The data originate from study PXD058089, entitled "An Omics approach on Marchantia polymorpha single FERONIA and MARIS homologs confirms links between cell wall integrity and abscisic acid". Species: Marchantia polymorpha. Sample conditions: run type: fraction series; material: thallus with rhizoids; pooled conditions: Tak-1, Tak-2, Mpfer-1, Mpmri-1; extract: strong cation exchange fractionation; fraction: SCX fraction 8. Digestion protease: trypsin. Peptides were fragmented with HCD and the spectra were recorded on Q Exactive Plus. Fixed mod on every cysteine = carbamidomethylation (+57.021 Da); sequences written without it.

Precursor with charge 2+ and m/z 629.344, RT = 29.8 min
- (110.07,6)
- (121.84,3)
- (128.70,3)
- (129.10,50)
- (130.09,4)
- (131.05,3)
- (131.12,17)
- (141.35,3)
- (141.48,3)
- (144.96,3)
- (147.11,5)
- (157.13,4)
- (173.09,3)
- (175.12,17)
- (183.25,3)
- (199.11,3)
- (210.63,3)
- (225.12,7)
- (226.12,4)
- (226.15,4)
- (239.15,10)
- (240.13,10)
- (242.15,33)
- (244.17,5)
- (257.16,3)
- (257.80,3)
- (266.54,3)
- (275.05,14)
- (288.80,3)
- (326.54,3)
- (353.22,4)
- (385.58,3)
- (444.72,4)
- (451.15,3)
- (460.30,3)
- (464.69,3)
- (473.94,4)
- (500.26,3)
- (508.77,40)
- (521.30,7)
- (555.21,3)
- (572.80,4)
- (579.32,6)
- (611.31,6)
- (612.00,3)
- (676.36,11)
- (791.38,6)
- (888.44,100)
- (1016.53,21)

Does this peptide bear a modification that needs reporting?
No modification to report.

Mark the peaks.
175.12 y_1 +R, 676.36 y_6, 888.44 y_8 +PD, 444.72 y_8^2+, 1016.53 y_9 +K, 508.77 y_9^2+, 572.80 y_10^2+ +Q, 242.15 b_2 +LQ, 500.26 y_9-NH3^2+, 225.12 b_2-NH3, 353.22 b_3-NH3, 173.09 int. TA, 226.15 int. KP

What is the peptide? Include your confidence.
1. LQKPDSETALR	firm, 99%

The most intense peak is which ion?
m/z 888.44 corresponds to y_8, i.e. the last 8 residues (PDSETALR), charge 1+.

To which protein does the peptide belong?
MATH domain-containing protein (AXG93_4510s1050, A0A176WFE5), residues 1020 to 1030.

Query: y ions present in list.
y1, y6, y8, y9 and y10.